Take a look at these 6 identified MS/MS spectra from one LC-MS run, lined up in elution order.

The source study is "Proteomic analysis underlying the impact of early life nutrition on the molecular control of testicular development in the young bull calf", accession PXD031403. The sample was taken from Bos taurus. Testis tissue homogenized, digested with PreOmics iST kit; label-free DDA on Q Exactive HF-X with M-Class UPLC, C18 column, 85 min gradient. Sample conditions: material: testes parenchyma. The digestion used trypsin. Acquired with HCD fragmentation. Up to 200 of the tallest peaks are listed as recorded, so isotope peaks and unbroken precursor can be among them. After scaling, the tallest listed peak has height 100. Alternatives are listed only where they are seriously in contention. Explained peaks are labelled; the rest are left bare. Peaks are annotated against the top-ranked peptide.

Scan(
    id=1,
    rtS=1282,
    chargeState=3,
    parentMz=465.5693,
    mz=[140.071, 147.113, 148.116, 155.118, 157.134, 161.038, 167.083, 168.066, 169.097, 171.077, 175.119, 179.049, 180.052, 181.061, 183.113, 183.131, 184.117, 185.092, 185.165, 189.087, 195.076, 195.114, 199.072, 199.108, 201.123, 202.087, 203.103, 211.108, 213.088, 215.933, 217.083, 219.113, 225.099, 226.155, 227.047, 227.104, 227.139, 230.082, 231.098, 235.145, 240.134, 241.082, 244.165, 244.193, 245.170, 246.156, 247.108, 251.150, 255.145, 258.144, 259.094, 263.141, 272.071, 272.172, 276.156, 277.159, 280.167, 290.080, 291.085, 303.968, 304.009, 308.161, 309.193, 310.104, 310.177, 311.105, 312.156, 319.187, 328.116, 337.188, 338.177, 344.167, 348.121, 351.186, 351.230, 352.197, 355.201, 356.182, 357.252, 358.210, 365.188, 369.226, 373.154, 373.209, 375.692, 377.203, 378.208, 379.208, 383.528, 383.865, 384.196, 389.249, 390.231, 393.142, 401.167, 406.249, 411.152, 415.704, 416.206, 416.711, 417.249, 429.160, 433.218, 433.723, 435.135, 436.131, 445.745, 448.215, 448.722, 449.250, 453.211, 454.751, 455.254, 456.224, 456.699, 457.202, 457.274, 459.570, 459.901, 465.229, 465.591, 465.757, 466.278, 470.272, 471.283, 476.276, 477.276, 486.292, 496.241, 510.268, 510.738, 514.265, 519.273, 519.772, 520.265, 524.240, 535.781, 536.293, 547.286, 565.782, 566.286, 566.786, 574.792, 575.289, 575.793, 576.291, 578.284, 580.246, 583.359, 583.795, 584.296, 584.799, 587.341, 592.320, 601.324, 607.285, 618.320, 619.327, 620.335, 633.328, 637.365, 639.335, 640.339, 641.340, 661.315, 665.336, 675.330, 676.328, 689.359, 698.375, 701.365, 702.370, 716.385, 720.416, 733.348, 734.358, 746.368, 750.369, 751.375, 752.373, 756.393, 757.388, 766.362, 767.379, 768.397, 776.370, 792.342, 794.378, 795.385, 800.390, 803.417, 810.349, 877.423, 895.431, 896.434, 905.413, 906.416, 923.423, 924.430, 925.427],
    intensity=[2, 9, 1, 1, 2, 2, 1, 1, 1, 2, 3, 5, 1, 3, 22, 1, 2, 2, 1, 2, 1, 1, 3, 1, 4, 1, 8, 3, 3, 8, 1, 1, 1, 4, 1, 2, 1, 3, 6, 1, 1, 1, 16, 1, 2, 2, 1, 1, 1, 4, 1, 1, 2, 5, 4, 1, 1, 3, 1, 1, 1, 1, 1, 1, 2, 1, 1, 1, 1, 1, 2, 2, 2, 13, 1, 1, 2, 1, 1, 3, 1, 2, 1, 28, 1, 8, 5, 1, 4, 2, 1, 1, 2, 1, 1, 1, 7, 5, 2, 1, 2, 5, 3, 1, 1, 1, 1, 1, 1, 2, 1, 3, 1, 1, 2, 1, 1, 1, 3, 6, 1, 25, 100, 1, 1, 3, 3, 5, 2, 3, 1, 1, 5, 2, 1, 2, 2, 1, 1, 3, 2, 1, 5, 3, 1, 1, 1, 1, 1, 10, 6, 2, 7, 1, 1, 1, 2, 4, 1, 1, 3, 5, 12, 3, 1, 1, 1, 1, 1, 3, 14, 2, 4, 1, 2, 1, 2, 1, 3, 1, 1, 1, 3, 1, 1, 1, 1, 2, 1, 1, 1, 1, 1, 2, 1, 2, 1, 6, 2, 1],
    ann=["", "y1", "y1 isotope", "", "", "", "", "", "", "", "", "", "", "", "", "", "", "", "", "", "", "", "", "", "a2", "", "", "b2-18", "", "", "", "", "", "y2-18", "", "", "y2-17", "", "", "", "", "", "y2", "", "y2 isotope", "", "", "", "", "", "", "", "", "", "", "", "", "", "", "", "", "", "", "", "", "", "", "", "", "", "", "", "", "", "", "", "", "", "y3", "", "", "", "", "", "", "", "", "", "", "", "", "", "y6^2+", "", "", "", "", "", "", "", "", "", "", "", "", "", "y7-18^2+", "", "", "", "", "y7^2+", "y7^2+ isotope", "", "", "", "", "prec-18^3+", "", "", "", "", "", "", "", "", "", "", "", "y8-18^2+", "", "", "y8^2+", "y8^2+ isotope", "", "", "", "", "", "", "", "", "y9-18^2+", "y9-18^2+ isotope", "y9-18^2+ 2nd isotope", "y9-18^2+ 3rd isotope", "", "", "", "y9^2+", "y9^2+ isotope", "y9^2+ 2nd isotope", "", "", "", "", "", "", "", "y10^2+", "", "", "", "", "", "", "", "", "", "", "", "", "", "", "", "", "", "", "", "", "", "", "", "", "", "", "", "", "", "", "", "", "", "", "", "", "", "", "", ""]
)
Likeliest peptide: EVEEEERHIPK
Estimated confidence: very high, 99%
Likely interfering peptide: LREDLER, charge 2, m/z 465.75; its peaks: 175.119: y1, 417.249: y3, 514.265: b4, 661.315: y5, 756.393: b6

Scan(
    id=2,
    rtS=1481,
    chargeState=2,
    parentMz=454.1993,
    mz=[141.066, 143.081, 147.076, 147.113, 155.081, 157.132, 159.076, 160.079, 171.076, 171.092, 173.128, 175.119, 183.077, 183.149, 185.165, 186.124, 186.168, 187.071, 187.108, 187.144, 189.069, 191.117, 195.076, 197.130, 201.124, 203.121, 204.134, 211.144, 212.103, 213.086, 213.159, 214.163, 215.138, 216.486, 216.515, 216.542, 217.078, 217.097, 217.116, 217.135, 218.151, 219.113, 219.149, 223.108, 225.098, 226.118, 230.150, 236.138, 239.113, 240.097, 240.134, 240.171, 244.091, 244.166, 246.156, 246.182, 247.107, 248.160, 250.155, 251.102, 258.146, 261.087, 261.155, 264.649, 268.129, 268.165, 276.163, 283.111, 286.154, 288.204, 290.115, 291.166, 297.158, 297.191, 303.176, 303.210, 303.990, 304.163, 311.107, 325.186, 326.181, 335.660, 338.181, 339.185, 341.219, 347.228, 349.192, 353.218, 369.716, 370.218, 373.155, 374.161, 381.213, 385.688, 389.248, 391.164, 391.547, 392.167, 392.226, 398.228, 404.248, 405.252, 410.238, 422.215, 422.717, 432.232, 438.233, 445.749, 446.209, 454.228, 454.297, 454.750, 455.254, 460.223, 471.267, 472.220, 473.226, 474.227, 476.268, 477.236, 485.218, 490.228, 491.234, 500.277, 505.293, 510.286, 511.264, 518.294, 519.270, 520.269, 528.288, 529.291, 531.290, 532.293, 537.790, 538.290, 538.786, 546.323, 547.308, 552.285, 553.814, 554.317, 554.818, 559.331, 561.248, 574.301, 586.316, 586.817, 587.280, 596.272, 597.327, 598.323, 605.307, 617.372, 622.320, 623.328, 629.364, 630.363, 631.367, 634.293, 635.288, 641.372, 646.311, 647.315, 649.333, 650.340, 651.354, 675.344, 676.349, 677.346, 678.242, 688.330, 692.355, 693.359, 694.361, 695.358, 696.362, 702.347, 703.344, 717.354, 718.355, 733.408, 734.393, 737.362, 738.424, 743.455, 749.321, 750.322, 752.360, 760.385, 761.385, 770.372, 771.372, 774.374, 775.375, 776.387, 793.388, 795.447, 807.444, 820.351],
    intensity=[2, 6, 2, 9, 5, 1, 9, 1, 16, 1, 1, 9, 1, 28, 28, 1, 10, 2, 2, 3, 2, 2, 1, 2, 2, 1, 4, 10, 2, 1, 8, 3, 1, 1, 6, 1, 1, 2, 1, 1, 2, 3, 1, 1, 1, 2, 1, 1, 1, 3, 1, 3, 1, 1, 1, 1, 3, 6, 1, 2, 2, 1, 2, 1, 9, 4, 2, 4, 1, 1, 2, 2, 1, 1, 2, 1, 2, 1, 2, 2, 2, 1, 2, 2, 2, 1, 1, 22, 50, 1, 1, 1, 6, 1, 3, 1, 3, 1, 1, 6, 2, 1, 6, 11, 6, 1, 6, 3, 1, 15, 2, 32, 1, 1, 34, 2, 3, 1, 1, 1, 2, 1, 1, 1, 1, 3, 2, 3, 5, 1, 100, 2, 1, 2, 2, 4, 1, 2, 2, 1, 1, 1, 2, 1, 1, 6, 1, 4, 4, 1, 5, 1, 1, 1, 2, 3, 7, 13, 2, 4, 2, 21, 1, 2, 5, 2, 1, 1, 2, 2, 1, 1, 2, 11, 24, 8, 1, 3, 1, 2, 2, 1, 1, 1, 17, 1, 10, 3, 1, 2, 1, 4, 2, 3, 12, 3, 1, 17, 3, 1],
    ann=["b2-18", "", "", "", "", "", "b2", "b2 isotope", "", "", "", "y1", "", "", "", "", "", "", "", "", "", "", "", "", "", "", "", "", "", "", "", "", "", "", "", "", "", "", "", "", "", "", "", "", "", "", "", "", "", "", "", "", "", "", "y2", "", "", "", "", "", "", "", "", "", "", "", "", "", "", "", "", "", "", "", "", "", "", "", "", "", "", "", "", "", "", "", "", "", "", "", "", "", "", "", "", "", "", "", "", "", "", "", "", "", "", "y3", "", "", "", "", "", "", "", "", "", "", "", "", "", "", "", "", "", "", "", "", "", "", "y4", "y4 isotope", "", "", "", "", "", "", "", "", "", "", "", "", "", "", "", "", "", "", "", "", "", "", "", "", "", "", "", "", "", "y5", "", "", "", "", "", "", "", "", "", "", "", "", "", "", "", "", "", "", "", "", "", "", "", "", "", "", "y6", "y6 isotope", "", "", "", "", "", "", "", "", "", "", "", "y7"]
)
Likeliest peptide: SADDSWAR
Estimated confidence: high, 90%

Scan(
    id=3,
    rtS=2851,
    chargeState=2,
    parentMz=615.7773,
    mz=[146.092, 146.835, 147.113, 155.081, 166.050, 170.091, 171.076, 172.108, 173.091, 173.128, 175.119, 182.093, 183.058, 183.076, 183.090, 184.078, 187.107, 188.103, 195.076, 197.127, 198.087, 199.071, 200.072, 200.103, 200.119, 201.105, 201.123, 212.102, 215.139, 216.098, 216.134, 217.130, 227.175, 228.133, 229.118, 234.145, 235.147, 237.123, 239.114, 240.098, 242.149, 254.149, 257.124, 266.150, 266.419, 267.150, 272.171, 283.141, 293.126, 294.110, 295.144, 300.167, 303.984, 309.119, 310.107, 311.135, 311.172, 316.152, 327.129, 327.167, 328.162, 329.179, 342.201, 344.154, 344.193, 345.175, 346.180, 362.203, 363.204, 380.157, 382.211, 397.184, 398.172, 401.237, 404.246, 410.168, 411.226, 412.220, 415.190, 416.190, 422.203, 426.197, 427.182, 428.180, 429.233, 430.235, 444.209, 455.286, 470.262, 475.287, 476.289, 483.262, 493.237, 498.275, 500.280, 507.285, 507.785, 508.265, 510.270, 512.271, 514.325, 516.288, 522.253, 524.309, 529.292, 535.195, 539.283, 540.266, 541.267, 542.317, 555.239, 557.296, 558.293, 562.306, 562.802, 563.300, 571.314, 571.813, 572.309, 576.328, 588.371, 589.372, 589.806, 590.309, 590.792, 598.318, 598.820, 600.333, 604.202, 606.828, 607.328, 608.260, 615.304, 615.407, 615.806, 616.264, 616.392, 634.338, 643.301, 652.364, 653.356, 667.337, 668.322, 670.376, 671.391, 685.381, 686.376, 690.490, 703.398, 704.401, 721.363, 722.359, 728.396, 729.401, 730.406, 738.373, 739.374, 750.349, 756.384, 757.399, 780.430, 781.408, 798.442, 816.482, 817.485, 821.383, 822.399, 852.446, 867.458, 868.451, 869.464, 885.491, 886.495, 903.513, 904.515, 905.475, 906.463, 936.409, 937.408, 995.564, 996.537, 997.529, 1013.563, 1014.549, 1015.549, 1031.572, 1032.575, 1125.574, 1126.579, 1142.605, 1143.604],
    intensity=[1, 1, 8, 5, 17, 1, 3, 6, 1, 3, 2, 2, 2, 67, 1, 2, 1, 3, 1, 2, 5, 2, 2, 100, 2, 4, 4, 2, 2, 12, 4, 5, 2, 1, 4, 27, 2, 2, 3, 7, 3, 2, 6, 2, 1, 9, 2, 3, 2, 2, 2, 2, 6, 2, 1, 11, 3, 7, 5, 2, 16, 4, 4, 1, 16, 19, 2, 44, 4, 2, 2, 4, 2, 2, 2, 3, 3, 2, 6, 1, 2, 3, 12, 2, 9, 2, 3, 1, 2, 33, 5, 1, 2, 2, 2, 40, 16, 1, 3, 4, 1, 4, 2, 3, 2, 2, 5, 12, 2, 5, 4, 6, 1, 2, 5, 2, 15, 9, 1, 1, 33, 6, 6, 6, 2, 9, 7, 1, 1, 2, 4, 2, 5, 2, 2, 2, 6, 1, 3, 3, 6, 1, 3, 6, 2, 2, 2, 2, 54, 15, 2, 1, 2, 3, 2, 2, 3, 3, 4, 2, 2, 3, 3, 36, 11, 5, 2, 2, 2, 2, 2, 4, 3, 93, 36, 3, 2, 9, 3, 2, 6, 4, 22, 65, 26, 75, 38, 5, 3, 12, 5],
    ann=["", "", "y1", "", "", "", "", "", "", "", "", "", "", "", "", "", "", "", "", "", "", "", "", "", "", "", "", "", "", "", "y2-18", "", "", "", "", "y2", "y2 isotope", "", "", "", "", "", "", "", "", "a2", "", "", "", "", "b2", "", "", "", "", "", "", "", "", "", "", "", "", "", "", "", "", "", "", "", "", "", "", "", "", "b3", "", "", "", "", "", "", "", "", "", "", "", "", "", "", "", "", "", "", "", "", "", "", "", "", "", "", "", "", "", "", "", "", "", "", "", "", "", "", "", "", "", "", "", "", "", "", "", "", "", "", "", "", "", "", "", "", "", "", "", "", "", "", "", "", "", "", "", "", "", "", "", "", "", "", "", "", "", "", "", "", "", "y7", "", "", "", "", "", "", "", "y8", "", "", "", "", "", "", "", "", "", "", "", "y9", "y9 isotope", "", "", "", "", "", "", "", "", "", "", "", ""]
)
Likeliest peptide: FFDAC[Carbamidomethyl]ADAVSK
Estimated confidence: high, 85%
Likely interfering peptide: AQQSLDLIQSK, charge 2, m/z 615.84; its peaks: 200.103: b2, 328.162: b3, 362.203: y3, 415.190: b4, 475.287: y4, 588.371: y5, 643.301: b6, 703.398: y6, 756.384: b7, 816.482: y7, 903.513: y8, 997.529: b9, 1031.572: y9

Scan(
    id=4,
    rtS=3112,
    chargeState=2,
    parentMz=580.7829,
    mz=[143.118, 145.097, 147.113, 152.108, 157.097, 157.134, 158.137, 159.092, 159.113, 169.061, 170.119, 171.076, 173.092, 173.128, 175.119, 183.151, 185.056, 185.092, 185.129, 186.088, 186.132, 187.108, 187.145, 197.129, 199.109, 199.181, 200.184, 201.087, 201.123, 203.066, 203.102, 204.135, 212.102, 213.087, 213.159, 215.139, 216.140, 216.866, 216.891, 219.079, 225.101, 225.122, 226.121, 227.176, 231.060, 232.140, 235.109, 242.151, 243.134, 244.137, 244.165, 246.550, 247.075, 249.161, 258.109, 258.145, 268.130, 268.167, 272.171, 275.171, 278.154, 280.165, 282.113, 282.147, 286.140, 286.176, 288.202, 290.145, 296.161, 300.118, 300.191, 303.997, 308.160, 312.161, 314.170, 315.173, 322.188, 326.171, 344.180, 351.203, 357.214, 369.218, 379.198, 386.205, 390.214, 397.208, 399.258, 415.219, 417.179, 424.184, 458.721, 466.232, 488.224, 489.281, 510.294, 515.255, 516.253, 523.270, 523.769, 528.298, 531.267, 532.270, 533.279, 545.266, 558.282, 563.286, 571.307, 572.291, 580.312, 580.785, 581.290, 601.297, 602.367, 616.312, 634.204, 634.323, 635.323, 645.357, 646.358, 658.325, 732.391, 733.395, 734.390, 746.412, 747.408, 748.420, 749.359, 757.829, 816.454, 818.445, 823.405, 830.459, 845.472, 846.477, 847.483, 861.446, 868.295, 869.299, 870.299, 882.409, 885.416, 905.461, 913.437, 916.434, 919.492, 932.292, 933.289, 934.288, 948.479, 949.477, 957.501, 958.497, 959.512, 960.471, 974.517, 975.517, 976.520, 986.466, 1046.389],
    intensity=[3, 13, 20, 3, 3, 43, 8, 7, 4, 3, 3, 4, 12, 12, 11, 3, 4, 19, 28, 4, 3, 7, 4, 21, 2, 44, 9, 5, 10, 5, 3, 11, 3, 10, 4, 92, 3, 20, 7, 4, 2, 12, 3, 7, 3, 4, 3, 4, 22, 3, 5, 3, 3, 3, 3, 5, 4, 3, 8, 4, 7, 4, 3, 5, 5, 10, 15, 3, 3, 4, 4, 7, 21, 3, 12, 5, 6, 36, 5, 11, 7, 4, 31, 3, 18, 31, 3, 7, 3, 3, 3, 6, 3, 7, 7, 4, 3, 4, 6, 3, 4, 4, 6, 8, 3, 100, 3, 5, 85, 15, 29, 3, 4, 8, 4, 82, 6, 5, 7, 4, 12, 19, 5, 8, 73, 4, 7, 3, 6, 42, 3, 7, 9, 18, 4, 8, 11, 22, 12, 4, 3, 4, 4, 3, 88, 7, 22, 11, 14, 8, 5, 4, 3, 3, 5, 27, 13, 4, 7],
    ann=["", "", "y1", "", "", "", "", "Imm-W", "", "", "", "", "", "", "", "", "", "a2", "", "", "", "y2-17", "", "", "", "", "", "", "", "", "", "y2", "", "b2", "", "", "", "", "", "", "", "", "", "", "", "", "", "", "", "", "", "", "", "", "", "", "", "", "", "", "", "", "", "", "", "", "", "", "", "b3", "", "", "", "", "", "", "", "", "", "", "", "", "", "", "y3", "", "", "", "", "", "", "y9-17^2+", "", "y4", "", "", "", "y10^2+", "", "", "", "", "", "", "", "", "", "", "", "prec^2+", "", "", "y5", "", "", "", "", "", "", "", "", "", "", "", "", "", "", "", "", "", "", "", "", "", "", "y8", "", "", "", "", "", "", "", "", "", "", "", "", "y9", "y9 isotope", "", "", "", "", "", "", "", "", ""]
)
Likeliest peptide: DPSDGSIVWGK
Estimated confidence: high, 90%
Likely interfering peptide: EITALAPSTMK, charge 2, m/z 581.31; its peaks: 243.134: b2, 278.154: y2, 344.180: b3, 379.198: y3, 415.219: b4, 563.286: y5, 634.323: y6, 747.408: y7, 818.445: y8, 919.492: y9

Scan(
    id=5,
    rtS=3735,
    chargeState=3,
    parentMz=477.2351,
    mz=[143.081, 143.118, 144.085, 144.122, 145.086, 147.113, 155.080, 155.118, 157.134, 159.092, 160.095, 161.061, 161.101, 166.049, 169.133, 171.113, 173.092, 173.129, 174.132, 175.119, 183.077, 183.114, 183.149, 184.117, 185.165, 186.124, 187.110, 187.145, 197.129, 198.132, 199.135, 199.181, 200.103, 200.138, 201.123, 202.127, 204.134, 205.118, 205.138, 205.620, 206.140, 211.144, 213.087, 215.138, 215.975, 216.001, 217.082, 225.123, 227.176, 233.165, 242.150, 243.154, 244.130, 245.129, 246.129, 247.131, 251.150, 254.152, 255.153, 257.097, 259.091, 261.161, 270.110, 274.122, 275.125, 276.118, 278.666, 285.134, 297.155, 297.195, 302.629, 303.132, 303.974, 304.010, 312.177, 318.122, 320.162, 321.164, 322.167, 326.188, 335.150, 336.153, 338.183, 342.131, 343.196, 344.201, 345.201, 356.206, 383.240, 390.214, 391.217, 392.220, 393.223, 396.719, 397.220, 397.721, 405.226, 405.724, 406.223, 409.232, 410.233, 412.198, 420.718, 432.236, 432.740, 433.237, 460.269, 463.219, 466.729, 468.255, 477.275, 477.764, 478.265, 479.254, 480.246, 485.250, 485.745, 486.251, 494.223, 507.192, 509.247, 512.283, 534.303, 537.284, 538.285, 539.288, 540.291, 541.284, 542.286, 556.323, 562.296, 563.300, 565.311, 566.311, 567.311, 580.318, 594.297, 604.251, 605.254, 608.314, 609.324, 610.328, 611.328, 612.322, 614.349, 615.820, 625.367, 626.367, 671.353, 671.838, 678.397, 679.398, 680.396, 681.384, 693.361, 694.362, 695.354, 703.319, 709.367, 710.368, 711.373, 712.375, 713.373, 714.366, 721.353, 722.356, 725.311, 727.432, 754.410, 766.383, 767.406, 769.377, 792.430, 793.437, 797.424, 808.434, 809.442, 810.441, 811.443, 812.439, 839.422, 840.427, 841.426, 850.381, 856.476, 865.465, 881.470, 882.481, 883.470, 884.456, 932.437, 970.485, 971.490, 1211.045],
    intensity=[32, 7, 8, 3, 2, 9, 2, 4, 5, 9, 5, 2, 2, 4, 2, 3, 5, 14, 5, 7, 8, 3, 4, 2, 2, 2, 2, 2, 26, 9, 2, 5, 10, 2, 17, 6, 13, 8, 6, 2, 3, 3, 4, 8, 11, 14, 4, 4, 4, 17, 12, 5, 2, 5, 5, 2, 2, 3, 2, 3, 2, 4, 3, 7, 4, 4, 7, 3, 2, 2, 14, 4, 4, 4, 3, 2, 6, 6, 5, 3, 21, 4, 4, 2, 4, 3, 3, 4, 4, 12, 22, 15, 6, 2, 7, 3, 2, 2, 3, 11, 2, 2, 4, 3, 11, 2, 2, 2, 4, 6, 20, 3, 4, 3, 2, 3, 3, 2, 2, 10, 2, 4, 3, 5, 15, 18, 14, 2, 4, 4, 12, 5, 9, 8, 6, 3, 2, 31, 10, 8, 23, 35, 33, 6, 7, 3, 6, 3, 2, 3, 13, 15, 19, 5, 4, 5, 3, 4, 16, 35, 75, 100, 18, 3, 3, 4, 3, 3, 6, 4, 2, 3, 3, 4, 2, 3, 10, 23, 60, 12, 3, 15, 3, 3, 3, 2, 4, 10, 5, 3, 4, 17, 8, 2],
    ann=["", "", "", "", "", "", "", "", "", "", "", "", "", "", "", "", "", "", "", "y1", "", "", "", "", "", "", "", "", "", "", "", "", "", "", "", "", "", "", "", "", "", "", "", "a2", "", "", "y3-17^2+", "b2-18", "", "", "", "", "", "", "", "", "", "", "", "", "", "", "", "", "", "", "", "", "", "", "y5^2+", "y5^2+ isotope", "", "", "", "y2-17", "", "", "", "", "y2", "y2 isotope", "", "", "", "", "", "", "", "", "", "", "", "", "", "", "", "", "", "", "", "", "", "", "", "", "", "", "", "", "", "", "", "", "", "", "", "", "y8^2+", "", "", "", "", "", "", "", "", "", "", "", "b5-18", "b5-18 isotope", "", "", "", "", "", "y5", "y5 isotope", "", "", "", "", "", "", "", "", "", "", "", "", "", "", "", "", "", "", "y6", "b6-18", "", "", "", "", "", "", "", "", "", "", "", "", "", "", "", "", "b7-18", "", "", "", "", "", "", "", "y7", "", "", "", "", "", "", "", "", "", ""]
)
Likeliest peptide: ELSIHFVPGDC[Carbamidomethyl]R
Estimated confidence: high, 90%
Likely interfering peptide: AAVTAFWGK, charge 2, m/z 475.76; its peaks: 143.081: b2, 147.113: y1, 204.134: y2, 242.150: b3, 343.196: b4, 390.214: y3, 537.284: y4

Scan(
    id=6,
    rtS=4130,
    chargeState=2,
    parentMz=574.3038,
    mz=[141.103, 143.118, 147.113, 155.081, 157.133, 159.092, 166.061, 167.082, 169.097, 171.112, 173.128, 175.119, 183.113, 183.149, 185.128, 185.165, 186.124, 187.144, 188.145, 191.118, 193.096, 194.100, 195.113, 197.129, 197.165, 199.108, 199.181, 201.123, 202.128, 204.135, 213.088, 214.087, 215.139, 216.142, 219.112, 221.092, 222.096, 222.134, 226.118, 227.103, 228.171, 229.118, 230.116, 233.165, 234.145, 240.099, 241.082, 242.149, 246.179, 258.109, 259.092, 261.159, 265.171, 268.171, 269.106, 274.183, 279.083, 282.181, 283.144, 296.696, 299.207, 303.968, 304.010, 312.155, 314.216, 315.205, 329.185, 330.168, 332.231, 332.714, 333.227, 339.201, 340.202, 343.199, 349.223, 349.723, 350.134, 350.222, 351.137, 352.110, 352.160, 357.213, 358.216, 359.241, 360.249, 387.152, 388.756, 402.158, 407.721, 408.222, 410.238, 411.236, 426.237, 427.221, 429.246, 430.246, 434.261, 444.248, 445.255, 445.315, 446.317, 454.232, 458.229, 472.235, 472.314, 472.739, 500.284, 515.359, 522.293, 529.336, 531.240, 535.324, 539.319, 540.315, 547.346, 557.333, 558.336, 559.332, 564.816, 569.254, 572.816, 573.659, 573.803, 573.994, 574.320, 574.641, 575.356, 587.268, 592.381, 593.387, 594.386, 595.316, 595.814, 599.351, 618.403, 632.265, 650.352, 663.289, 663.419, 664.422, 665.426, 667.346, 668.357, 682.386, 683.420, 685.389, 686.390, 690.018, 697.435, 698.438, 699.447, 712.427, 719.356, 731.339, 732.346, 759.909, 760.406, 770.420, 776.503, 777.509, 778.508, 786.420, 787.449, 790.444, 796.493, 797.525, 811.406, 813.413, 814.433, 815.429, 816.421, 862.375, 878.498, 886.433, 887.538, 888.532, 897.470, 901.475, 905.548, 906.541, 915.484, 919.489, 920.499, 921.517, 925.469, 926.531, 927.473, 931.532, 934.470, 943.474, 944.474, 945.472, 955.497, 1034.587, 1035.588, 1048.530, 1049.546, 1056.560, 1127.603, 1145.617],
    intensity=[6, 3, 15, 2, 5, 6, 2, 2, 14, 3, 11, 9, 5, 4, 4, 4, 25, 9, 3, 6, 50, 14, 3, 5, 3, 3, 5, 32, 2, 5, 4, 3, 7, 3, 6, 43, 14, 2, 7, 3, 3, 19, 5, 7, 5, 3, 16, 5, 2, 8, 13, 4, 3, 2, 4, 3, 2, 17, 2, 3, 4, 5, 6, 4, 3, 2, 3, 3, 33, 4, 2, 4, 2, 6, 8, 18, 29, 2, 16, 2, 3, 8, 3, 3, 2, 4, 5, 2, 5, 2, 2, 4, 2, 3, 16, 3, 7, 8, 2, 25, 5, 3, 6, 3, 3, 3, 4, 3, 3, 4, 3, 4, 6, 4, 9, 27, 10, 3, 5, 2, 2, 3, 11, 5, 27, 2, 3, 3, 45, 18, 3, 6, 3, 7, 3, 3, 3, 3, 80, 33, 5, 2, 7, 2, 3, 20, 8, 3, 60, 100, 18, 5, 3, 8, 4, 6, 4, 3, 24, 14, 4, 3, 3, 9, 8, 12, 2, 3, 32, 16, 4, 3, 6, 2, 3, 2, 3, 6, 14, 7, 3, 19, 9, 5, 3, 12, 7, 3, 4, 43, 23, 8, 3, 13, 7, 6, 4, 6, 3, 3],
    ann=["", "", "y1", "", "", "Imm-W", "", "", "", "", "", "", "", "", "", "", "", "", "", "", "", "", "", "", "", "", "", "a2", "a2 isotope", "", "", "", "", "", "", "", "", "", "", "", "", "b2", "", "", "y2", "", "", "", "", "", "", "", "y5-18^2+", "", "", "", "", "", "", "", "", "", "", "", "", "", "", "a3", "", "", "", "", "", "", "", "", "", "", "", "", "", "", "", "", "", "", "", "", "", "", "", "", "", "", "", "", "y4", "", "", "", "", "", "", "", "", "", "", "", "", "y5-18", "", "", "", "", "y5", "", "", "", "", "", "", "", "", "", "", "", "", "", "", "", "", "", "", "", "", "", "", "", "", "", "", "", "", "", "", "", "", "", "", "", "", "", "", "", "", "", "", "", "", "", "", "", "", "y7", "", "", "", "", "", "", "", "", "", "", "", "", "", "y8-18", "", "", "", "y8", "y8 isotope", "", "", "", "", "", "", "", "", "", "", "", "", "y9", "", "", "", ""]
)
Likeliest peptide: VEEGWLSLSK
Estimated confidence: high, 90%